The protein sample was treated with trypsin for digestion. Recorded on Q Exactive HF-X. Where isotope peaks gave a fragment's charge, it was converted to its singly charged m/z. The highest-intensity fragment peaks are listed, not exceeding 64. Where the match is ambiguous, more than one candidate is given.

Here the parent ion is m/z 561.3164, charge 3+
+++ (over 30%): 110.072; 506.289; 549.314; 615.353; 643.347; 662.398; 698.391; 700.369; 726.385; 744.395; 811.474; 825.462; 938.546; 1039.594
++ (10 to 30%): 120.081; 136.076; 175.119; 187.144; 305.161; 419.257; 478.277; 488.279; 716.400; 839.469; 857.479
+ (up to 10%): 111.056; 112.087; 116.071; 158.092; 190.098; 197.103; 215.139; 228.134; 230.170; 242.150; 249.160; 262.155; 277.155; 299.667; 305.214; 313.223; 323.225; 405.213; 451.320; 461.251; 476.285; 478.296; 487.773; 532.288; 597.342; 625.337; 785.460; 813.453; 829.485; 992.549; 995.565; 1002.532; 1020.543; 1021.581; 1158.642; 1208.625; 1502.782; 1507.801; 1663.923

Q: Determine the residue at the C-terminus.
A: It is arginine (R).

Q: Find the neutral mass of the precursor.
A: Mass (neutral) 1680.927 Da, computed as (m/z − 1.00728) × 3.

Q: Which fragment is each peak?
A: 175.12 y1, 478.28 y4, 549.31 y5, 662.40 y6, 825.46 y7, 938.55 y8, 1039.59 y9, 419.26 b1, 506.29 b2, 643.35 b3, 744.40 b4, 857.48 b5, 1020.54 b6, 158.09 y1-NH3, 305.16 y2-NH3, 461.25 y4-NH3, 532.29 y5-NH3, 1021.58 y9-H2O, 1158.64 y10-H2O, 488.28 b2-H2O, 625.34 b3-H2O, 726.39 b4-H2O, 839.47 b5-H2O, 1002.53 b6-H2O, 478.30 a2, 615.35 a3, 716.40 a4, 829.49 a5, 992.55 a6, 187.14 internal-TL-CO, 215.14 internal-TL, 228.13 internal-AGV, 242.15 internal-LAG, 249.16 internal-LY-CO, 277.16 internal-LY, 405.21 internal-YLAG, 110.07 imm(H), 112.09 imm(R-NH3), 120.08 imm(F), 136.08 imm(Y), 305.21 cleaved tag

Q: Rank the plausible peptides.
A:
1. (+304.21)-NSHTLYLAGVFR, 0.99

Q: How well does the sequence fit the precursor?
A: Calc. m/z 561.3164, error +0.1 ppm.

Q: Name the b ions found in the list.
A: b1, b2, b3, b4, b5 and b6.